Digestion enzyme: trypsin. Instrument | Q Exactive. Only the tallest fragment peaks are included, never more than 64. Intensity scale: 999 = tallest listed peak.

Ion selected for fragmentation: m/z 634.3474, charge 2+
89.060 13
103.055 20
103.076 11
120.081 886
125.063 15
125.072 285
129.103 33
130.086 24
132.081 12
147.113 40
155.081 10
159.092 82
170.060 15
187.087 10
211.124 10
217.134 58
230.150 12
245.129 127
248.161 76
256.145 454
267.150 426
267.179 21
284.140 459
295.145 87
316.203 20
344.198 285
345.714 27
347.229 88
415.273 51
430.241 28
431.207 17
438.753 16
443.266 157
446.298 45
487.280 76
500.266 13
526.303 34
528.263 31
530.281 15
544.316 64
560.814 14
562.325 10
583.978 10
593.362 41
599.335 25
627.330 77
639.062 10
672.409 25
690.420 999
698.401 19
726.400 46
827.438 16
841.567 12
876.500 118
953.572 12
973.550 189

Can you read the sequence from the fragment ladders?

Neutral precursor mass: 1266.680 Da, from m/z 634.3474 at charge 2+.

Here is the y series, read from the C-terminus and starting from water plus a proton (19.018):
y1 147.113: +128.095 = K
y2 248.161: +101.048 = T
y3 347.229: +99.068 = V
y4 446.298: +99.069 = V
y5 593.362: +147.064 = F
y6 690.420: +97.058 = P
y7 876.500: +186.080 = W
y8 973.550: +97.050 = P
The gap from the last y ion to the whole peptide (MH+) is 294.14, which corresponds to maybe F + F

So far the sequence reads [294.14]PWPFVVTK, with masses in place of the unread parts.

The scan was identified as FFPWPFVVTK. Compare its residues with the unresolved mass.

294.14 = FF (calculated 294.137)
Its calculated mass is 1266.680 Da, and the precursor gives 1266.680.

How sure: secure
Peak assignments:
imm F	120.081
y1-H2O	129.103
y1-NH3	130.086
y1	147.113
imm W	159.092
int. FP-CO	217.134
y2-H2O	230.150
int. FP	245.129
y2	248.161
int. PW-CO	256.145
a2	267.150
int. PW	284.140
b2	295.145
int. PFV	344.198
y6++	345.714
y3	347.229
y7-NH3++	430.241
int. FPW	431.207
y7++	438.753
int. PFVV	443.266
y4	446.298
y8++	487.280
int. FPWP	528.263
int. WPFV	530.281
int. PFVVT	544.316
y9++	560.814
y5	593.362
int. PWPFV	627.330
y6-H2O	672.409
y6	690.420
int. PWPFVV	726.400
y7	876.500
y8	973.550